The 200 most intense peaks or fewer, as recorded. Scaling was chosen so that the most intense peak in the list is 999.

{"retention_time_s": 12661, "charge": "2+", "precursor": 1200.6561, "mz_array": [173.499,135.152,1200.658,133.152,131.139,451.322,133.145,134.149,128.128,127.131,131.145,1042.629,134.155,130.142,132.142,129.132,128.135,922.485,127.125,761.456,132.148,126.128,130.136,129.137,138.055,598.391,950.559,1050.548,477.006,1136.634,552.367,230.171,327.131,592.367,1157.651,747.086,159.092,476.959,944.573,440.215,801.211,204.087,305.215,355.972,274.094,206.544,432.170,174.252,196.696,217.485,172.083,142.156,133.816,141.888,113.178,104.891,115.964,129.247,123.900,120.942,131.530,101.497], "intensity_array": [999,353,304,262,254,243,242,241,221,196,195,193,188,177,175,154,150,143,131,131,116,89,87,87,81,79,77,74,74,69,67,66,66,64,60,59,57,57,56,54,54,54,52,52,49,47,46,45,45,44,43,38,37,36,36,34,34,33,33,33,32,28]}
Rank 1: [TMTpro]-SSLAGSDGALTWVNNATK[TMTpro] - probable
Mods: a TMTpro tag on the N-terminus and a TMTpro tag on K18; Molecular formula: C92[13C]14H172N24[15N]4O34; Theoretical neutral mass: 2399.2942 Da; Intensity explained: 61%; Backbone bonds with an ion: 7 of 17; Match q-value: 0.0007; Protein: DNA topoisomerase 2-beta (Top2b, Q64511); Protein positions: 4-21; Precursor neutral mass: 2399.298 Da; Residues the ladder does not order: S1-L3, A4-D7, G8-A9, L10-T11, V13-A16
Annotation: 135.152 tag reporter, 1200.658 precursor++, 133.152 tag reporter, 131.139 tag reporter, 451.322 y1, 133.145 tag reporter, 134.149 tag reporter, 128.128 tag reporter, 127.131 tag reporter, 131.145 tag reporter, 134.155 tag reporter, 130.142 tag reporter, 132.142 tag reporter, 129.132 tag reporter, 128.135 tag reporter, 922.485 b7, 127.125 tag reporter, 132.148 tag reporter, 126.128 tag reporter, 130.136 tag reporter, 129.137 tag reporter, 950.559 y6, 1050.548 b9, 1136.634 y7, 552.367 y2, 592.367 b3, 159.092 Imm-W, 305.215 tag ion

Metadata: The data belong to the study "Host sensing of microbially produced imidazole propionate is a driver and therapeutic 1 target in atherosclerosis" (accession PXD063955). Sampled organism(s): Mus musculus. For digestion, trypsin was used. Setup: Orbitrap Fusion, HCD.